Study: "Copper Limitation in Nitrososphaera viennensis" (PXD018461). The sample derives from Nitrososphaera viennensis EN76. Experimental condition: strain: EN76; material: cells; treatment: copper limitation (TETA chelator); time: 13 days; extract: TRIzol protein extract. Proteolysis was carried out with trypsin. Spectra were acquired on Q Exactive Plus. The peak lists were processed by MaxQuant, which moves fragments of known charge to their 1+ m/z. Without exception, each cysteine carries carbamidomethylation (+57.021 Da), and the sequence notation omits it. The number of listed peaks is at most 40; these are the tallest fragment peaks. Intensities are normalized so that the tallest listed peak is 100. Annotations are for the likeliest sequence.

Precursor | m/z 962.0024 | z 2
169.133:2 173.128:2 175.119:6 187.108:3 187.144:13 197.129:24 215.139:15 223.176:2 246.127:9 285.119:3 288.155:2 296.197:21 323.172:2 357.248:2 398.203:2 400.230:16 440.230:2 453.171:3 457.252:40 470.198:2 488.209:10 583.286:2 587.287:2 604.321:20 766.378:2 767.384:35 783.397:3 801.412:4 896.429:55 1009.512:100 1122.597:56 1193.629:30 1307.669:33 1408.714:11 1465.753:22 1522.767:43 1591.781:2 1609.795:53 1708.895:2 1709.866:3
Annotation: y1 +R = 175.119, y4 +PGA = 400.230, y5 +G = 457.252, y6 +F = 604.321, y7 +Y = 767.384, y8 +E = 896.429, y9 +I = 1009.512, y10 +I = 1122.597, y11 +A = 1193.629, y12 +N = 1307.669, y13 +T = 1408.714, y14 +G = 1465.753, y15 +G = 1522.767, y16 +S = 1609.795, b2 +LT = 215.139, b9 = 801.412, y5-NH3 = 440.230, y16-H2O = 1591.781, b2-H2O = 197.129, b3-H2O = 296.197, b9-H2O = 783.397, a2 = 187.144, internal-VS = 187.108, internal-TVS = 288.155
Matches:
* LTVSGGTNAIIEYFGPGAR [0.99]
Modifications: none
Molecular formula: C86H135N23O27
Monoisotopic mass: 1921.9898 Da
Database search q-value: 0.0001
Protein match: Aconitate hydratase (aco, A0A060HP07)
Protein positions: 231-249
Taxon: Nitrososphaera viennensis